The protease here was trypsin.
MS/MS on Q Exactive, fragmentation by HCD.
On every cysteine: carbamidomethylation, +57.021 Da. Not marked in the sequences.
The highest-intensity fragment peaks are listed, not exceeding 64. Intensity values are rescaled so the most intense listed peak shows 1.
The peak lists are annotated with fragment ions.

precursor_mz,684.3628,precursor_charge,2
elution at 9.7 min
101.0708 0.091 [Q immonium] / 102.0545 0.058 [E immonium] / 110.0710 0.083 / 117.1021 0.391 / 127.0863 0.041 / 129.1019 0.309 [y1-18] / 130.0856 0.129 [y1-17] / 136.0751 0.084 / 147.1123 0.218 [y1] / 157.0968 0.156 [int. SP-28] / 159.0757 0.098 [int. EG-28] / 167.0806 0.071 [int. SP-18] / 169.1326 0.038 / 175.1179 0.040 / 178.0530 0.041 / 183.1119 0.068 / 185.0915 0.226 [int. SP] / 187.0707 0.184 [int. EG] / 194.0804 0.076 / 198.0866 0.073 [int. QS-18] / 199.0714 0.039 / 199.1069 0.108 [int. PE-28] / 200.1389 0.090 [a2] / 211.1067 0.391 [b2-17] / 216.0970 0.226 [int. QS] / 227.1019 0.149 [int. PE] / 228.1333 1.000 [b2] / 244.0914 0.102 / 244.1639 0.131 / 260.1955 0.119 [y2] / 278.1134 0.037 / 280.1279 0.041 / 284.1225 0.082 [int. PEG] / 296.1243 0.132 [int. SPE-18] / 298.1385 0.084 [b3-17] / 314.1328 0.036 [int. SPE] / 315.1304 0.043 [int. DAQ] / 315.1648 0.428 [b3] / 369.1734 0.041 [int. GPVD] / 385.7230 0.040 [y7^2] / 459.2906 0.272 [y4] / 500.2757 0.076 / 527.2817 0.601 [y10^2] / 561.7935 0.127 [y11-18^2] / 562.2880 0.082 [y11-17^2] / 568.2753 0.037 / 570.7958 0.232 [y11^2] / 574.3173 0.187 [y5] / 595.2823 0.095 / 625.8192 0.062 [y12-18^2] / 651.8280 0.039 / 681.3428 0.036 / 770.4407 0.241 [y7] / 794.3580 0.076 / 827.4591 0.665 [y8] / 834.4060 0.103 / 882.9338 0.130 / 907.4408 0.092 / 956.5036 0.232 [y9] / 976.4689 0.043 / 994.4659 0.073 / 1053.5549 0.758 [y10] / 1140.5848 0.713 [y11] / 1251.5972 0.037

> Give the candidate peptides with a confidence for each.
1. VQSPEGPVDAQIK	0.99

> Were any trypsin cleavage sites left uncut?
No, none.